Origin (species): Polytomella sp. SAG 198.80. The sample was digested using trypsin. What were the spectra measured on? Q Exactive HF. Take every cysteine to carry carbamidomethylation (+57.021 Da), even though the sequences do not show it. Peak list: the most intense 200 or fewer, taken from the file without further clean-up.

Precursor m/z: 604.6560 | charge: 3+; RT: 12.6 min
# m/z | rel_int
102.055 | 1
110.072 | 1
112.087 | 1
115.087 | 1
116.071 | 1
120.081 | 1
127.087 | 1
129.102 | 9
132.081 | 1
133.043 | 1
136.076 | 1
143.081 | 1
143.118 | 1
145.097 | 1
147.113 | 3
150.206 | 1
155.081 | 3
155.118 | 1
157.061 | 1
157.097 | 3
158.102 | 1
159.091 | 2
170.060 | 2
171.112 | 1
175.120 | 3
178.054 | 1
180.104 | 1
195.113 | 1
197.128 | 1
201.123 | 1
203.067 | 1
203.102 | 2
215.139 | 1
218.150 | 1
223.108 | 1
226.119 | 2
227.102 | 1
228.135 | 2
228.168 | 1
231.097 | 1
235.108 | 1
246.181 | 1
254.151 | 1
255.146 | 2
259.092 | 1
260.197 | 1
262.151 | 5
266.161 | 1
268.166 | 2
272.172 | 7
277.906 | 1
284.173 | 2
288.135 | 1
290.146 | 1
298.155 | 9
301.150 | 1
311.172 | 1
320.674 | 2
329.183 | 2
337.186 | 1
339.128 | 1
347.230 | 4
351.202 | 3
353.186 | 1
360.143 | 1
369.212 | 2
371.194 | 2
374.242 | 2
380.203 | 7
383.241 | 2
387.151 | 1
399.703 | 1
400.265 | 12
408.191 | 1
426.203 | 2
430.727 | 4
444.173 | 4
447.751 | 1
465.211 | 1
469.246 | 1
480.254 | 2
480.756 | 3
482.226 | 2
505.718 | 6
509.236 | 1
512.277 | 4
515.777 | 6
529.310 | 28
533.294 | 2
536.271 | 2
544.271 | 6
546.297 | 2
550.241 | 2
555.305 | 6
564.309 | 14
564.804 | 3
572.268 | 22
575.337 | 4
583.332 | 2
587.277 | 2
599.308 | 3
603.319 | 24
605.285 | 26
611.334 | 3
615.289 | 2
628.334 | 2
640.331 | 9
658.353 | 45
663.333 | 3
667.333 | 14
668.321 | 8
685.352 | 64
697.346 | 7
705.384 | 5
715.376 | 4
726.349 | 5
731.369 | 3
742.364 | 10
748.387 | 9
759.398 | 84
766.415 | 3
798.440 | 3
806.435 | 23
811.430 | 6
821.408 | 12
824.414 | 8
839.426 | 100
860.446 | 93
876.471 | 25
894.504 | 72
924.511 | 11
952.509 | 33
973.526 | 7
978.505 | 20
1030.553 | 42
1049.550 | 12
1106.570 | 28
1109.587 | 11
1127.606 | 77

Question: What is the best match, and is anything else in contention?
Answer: KGEQELPGLTTEEKPR
ID confidence: secure, 99%
Other possibilities: -

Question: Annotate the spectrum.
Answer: 175.120 [y1], 272.172 [y2], 400.265 [y3], 529.310 [y4], 658.353 [y5], 759.398 [y6], 380.203 [y6^2], 860.446 [y7], 430.727 [y7^2], 973.526 [y8], 1030.553 [y9], 515.777 [y9^2], 1127.606 [y10], 564.309 [y10^2], 572.268 [b5], 685.352 [b6], 839.426 [b8], 952.509 [b9], 255.146 [y2-NH3], 383.241 [y3-NH3], 512.277 [y4-NH3], 320.674 [y5-H2O^2], 371.194 [y6-H2O^2], 1109.587 [y10-H2O], 555.305 [y10-H2O^2], 426.203 [b4-NH3], 668.321 [b6-NH3], 821.408 [b8-H2O], 544.271 [a5], 811.430 [a8], 924.511 [a9], 127.087 [int(PG-CO)], 143.118 [int(GL-CO)], 155.081 [int(PG)], 171.112 [int(GL)], 197.128 [int(LT-H2O)], 203.102 [int(TT)], 215.139 [int(LT)], 231.097 [int(TE)], 259.092 [int(EE)], 268.166 [int(LPG)], 360.143 [int(TEE)], 369.212 [int(PGLT)], 387.151 [int(EQE)], 444.173 [int(GEQE)], 599.308 [int(PGLTTE)], 102.055 [E immonium], 112.087 [R-NH3 immonium]